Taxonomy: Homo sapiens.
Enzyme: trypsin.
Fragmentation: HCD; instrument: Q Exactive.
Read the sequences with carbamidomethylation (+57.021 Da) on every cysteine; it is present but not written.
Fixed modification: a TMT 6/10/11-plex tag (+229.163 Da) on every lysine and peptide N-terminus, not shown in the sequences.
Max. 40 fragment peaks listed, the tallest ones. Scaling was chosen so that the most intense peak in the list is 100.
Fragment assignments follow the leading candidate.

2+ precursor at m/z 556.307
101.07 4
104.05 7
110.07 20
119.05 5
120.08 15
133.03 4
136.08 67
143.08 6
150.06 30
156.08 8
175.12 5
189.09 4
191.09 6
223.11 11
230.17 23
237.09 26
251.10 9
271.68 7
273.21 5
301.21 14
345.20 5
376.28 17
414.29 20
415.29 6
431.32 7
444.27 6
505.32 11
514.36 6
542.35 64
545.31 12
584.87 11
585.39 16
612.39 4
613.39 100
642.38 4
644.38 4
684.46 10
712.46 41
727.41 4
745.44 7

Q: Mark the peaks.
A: 101.07 immonium Q | 104.05 immonium M | 136.08 immonium Y | 150.06 y1 | 223.11 YS-CO internal | 230.17 intact tag | 237.09 y2 | 251.10 YS internal | 273.21 a1 | 301.21 b1 | 414.29 b2 | 514.36 a3 | 542.35 b3 | 585.39 a4 | 613.39 b4 | 684.46 a5 | 712.46 b5

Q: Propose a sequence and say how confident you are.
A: ALQAVYSM 0.99

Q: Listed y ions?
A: y1 and y2.

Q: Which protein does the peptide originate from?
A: Complement factor B (CFB, P00751), residues 358 to 365.

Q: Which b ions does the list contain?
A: b1, b2, b3, b4 and b5.

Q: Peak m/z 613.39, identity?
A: m/z 613.39 is identified as b4, representing the first 4 residues (ALQA), charge 1+.